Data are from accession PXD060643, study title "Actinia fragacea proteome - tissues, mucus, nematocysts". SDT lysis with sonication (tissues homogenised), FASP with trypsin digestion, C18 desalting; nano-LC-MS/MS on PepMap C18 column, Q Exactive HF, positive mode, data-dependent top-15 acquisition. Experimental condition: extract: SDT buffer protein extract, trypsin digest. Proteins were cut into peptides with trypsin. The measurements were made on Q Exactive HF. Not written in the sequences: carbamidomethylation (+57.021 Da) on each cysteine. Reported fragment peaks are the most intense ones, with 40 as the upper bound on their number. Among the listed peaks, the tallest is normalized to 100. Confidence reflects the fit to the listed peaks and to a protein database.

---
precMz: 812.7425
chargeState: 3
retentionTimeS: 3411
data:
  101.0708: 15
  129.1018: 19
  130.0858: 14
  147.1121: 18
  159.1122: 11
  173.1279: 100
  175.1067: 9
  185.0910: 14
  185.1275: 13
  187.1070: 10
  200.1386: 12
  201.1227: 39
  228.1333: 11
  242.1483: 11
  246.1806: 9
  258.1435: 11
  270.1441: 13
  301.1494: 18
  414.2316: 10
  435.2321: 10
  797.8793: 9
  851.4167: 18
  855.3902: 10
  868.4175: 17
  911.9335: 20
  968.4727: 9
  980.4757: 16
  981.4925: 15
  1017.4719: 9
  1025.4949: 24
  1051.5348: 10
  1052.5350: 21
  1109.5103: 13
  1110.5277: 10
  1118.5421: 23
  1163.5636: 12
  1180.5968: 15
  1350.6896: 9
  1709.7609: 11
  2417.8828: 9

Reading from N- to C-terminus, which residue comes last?
Residue: lysine (K).

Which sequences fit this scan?
TVSVNIIDDKELEESENFQVK - 99%

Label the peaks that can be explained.
147.1121 → y1
246.1806 → y2
851.4167 → y7
980.4757 → y8
1109.5103 → y9
797.8793 → y13 2+
1709.7609 → y14
855.3902 → y14 2+
911.9335 → y15 2+
968.4727 → y16 2+
1025.4949 → y17 2+
1118.5421 → y19 2+
201.1227 → b2
129.1018 → y1-H2O
130.0858 → y1-NH3
270.1441 → b3-H2O
173.1279 → a2
159.1122 → internal VS-CO
187.1070 → internal VS
200.1386 → internal NI-CO
228.1333 → internal NI
258.1435 → internal KE
301.1494 → internal SVN
414.2316 → internal SVNI
101.0708 → imm(Q)